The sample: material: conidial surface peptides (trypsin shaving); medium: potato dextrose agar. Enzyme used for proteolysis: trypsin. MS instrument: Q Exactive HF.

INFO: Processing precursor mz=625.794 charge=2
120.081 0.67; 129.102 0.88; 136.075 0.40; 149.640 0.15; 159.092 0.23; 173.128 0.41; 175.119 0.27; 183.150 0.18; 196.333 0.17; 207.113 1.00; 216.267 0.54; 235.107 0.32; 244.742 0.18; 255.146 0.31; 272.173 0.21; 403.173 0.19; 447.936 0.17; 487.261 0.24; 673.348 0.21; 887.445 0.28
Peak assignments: y(1) +R at 175.119, y(2) +P at 272.173, y(4) +SQ at 487.261, y(5) +W at 673.348, y(7) +DV at 887.445, b(2) +SF at 235.107, y(2)-17 at 255.146, a(2) at 207.113, imm. F at 120.081, imm. W at 159.092
Assignment: SFEDVWSQPR, probability 99%
PTMs: none | Intensity explained: 53% | Backbone bonds with an ion: 6 of 9 | Observed mass: 1249.573 Da | Termini: one end was not made by the enzyme | Stretches of unproven order: S1-F2, D4-V5, S7-Q8